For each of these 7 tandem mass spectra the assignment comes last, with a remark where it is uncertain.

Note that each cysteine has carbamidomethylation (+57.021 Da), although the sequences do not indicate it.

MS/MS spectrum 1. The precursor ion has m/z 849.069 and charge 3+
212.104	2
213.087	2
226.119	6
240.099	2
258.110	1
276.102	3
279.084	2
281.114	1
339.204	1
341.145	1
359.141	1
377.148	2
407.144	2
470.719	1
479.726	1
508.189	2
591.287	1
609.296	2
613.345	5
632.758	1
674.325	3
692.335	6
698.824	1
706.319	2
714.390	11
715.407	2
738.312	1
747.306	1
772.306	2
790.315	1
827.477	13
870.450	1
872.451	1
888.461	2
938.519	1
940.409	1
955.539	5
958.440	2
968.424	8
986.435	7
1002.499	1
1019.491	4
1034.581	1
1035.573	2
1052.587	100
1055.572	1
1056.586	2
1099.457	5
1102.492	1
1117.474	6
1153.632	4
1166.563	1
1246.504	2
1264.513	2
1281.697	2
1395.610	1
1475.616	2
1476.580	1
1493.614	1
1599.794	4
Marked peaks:
PQ internal 226.119
b2-H2O 240.099
b2 258.110
M[Oxidation]Q internal 276.102
MM[Oxidation] internal 279.084
PQL internal 339.204
b3-H2O 341.145
M[Oxidation]QT-H2O internal 359.141
M[Oxidation]QT internal 377.148
MM[Oxidation]Q internal 407.144
MM[Oxidation]QT internal 508.189
b5-H2O 591.287
b5 609.296
y5 613.345
b10++ 632.758
b6-H3PO4 692.335
y6 714.390
b12-H2O++ 738.312
b12++ 747.306
b6-H2O 772.306
b6 790.315
y7 827.477
b8-H3PO4 888.461
y8-NH3 938.519
y8 955.539
a8 958.440
b8-H2O 968.424
b8 986.435
b9-H3PO4 1019.491
y9-H2O 1034.581
y9-NH3 1035.573
y9 1052.587
b9-H2O 1099.457
b9 1117.474
y10 1153.632
b10-H2O 1246.504
b10 1264.513
y11 1281.697
b12-H2O 1475.616
b12-NH3 1476.580
b12 1493.614
Possible peptides:
1) EQTLHT[Phospho]PVMM[Oxidation]QTPQLTSTIMR[Label:13C(6)] (0.90)
2) EQT[Phospho]LHTPVMM[Oxidation]QTPQLTSTIMR[Label:13C(6)] (0.10)

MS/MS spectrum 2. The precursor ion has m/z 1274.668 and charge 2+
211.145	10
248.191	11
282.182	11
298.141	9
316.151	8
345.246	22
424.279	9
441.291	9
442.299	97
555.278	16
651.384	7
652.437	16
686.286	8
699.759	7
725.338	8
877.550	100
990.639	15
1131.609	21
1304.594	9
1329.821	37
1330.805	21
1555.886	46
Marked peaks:
IP internal 211.145
y2 248.191
PLA internal 282.182
y3 345.246
y4 442.299
PLATGD internal 555.278
y6 652.437
y9 877.550
y10 990.639
y13 1329.821
Possible peptides:
1) GIPLATGDTS[Phospho]PEPELLPGAPLPPPK[Label:2H(4)] (0.70)
2) GIPLATGDT[Phospho]SPEPELLPGAPLPPPK[Label:2H(4)] (0.15)
3) GIPLAT[Phospho]GDTSPEPELLPGAPLPPPK[Label:2H(4)] (0.05)

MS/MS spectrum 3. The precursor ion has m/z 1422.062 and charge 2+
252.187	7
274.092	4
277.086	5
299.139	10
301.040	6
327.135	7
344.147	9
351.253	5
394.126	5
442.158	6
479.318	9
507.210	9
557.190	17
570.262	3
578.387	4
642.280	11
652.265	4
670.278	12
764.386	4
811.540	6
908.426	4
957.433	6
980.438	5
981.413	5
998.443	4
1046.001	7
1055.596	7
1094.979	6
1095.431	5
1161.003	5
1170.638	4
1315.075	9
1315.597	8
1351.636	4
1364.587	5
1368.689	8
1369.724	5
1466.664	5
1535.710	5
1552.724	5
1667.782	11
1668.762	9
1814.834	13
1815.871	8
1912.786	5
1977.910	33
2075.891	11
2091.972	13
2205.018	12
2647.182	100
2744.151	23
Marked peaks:
y2 252.187
a2 299.139
b2 327.135
DDI internal 344.147
y3 351.253
YDD internal 394.126
b3 442.158
y4 479.318
YDDI internal 507.210
b4 557.190
y5 578.387
a5 642.280
b5-H2O 652.265
b5 670.278
y7 811.540
y9 1055.596
y18-H3PO4++ 1094.979
b8 1095.431
y10 1170.638
y12-H3PO4 1368.689
y12 1466.664
y16-H3PO4 1912.786
y17-H3PO4 2075.891
Possible peptides:
1) YYDDIYFDS[Phospho]DS[Phospho]EDEDR[Label:13C(6)]AVQVTK[Label:2H(4)] (0.85)
2) YYDDIY[Phospho]FDSDS[Phospho]EDEDR[Label:13C(6)]AVQVTK[Label:2H(4)] (0.10)

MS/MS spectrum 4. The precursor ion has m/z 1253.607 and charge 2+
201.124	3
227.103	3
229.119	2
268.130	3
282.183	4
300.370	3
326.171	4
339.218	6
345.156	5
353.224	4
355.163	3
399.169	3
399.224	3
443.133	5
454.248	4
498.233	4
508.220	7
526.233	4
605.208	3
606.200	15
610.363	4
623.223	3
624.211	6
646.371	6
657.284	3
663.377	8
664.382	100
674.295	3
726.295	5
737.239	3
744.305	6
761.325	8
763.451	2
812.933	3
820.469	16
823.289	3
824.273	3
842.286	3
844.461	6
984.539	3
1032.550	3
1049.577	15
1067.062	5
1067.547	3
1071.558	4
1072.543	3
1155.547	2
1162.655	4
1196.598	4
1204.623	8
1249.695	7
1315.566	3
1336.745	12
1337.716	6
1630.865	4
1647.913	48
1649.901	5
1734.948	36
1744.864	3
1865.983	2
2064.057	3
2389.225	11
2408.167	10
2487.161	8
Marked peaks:
LS internal 201.124
LD internal 229.119
PLD internal 326.171
y3 339.218
b3-H3PO4 345.156
SPTL internal 399.224
b3 443.133
y4 454.248
b5-H2O 623.223
b5-NH3 624.211
y6-H2O 646.371
y6 664.382
b6-H3PO4 674.295
b7-H3PO4 761.325
y7 763.451
y8 820.469
b7-NH3 842.286
y20++ 1032.550
y10 1049.577
y21-H3PO4++ 1067.062
y11 1162.655
parent-H3PO4++ 1204.623
y12 1249.695
y13 1336.745
y16-NH3 1630.865
y16 1647.913
y17 1734.948
b17-H3PO4 1744.864
y18 1865.983
Possible peptides:
1) QFS[Phospho]PTMSPTLSSITQGVPLDTSK[Label:2H(4)] (0.99)

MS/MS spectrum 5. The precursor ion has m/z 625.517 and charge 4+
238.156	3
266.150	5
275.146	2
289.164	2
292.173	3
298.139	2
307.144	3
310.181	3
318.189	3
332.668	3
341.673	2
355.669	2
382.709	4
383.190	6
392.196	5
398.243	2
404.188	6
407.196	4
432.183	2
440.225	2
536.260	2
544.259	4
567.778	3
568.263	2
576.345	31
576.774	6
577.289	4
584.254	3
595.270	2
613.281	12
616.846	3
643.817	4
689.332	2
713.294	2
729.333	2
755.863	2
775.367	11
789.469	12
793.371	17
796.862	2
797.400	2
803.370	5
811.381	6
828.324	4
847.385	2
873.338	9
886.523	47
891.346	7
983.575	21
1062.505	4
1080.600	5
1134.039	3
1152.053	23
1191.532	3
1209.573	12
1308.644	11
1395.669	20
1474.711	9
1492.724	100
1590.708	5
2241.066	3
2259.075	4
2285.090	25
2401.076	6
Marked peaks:
b2-NH3 275.146
b2 292.173
b5-H3PO4++ 307.144
y4++ 318.189
b6-H3PO4++ 355.669
y5++ 382.709
b3 407.196
y6++ 440.225
b4 544.259
b5-H3PO4 613.281
y13-H3PO4++ 797.400
b7-H3PO4 811.381
b7-H2O 891.346
y8-H3PO4 1062.505
y9-H3PO4 1209.573
y10-H3PO4 1308.644
y11-H3PO4 1395.669
y12-H3PO4 1492.724
y12 1590.708
Possible peptides:
1) ER[Label:13C(6)]DHS[Phospho]PTPSVFNS[Phospho]DEER[Label:13C(6)]YR[Label:13C(6)] (0.85)
2) ER[Label:13C(6)]DHS[Phospho]PTPS[Phospho]VFNSDEER[Label:13C(6)]YR[Label:13C(6)] (0.10)

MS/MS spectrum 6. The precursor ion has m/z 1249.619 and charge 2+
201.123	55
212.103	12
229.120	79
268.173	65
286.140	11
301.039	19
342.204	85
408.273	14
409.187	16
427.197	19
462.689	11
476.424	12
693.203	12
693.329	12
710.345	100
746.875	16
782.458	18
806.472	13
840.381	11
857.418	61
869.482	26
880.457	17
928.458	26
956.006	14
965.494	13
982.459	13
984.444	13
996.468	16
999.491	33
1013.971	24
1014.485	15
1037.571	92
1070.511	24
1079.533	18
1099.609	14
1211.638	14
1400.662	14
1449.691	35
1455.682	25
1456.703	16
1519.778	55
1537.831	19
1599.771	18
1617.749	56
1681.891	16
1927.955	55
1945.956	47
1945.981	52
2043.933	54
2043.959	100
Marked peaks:
a2 201.123
PN internal 212.103
b2 229.120
b3 342.204
y3 408.273
PNGGT internal 427.197
y7 782.458
y8 869.482
y21-NH3++ 1013.971
y10 1037.571
y22-NH3++ 1070.511
y12 1211.638
y14 1449.691
y16-H3PO4 1519.778
y16-H2O 1599.771
y16 1617.749
y21-H3PO4 1945.956
y21 2043.933
Possible peptides:
1) DLILPNGGTPAGT[Phospho]SSPASSSSLLNR[Label:13C(6)] (0.60)
2) DLILPNGGTPAGTSS[Phospho]PASSSSLLNR[Label:13C(6)] (0.25)
3) none of these (0.15)

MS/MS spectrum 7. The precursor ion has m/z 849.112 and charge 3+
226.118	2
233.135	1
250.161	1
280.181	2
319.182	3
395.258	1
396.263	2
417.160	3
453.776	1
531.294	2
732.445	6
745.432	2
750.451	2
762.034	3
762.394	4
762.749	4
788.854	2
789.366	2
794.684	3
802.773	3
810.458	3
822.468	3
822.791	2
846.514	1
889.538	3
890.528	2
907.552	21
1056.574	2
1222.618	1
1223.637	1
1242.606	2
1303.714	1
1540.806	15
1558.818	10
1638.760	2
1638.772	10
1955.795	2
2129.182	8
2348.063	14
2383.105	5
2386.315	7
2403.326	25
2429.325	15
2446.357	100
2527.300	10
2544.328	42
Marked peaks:
b2-NH3 233.135
b2 250.161
b3-H3PO4 319.182
b3 417.160
b13++ 762.394
y7-H2O 889.538
y7-NH3 890.528
y7 907.552
y18-NH3++ 1056.574
b10 1242.606
y11 1303.714
b14-H3PO4 1540.806
b14 1638.772
y18 2129.182
Possible peptides:
1) SR[Label:13C(6)]S[Phospho]PITTNHR[Label:13C(6)]PSPDPEQR[Label:13C(6)]PLR[Label:13C(6)] (0.90)

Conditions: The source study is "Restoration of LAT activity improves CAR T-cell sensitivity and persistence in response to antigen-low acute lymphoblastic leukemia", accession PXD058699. This one is from Homo sapiens. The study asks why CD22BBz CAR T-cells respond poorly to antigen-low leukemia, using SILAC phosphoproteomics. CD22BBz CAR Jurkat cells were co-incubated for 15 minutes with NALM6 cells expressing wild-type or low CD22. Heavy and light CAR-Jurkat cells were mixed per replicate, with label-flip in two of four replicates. Digested with trypsin. MS/MS acquired on Q Exactive HF-X. These are deconvoluted peaks, so an ion of higher charge, the precursor included, can appear at its 1+ m/z.